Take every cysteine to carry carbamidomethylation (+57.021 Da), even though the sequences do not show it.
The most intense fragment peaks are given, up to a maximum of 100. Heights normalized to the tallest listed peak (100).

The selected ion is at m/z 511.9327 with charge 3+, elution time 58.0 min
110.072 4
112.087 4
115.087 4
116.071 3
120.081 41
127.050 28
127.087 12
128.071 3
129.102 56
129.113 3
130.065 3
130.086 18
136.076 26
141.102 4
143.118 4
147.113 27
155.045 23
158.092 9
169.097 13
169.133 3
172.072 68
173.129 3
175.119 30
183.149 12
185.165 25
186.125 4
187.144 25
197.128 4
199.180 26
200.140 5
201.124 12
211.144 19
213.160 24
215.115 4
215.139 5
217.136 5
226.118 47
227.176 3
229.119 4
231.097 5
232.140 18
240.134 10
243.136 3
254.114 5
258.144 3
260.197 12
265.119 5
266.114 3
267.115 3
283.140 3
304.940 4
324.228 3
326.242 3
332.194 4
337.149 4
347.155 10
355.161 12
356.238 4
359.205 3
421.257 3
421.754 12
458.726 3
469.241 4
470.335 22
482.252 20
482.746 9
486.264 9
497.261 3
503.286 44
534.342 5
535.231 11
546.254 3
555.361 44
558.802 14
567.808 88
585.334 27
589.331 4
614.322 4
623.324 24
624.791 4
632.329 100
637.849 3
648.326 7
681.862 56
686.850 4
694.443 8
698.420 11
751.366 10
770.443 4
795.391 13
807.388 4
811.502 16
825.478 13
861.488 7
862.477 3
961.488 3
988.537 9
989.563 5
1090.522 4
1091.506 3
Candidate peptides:
  GNVEEYMRPIIGR [0.99]
Mods: none
Calculated monoisotopic mass: 1532.7769 Da
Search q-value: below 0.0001
Protein match: MIF4G domain-containing protein (DPMN_091573, A0A9D4L1U4)
Position in protein: 107-119
Precursor neutral mass: 1532.776 Da
Residues the ladder does not order: G1-N2, P9-I11
Annotation: 112.09 immonium R-NH3, 129.11 immonium R, 136.08 immonium Y, 155.05 b2-NH3+, 158.09 y1-NH3+, 172.07 b2+, 175.12 y1+, 183.15 int(PI-CO), 199.18 int(II-CO), 201.12 int(VE-CO), 211.14 int(PI), 215.12 y2-NH3+, 227.18 int(II), 229.12 int(VE), 232.14 y2+, 254.11 b3-NH3+, 324.23 int(PII), 356.24 y6++, 421.75 y7++, 503.29 y8++, 555.36 y5+, 558.80 y9-H2O++, 567.81 y9++, 623.32 y10-H2O++, 632.33 y10++, 681.86 y11++, 825.48 y7-NH3+, 988.54 y8-NH3+

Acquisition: Species: Dreissena polymorpha. Proteins were proteolysed with trypsin. The instrument in this experiment was Q Exactive.